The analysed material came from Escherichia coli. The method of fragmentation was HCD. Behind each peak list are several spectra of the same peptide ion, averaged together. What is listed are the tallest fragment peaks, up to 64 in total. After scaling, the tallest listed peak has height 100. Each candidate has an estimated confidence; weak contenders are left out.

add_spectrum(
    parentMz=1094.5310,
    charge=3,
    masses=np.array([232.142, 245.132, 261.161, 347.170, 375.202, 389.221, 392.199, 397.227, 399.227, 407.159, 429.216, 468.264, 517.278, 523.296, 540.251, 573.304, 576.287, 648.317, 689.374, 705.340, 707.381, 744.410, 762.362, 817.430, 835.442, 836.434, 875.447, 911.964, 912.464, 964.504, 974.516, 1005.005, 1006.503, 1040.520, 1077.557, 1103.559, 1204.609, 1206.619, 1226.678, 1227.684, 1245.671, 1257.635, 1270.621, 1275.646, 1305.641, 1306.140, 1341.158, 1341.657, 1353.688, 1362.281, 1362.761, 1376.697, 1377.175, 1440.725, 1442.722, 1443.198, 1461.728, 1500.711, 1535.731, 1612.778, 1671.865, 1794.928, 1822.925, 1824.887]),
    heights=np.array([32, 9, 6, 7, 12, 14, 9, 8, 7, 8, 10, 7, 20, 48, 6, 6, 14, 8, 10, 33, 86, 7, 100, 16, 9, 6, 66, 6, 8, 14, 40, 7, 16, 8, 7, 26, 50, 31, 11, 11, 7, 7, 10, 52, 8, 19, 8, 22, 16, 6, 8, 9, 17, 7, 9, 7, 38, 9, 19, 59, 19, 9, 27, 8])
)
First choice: VLADMAAAEQELEQAFERWEYLEALKNGG
Confidence: weak, 60%
Assigned peaks:
mz,ion
375.202,y4
399.227,b4
1305.641,y22^2
1306.140,y22^2 isotope
1341.158,y23^2
1341.657,y23^2 isotope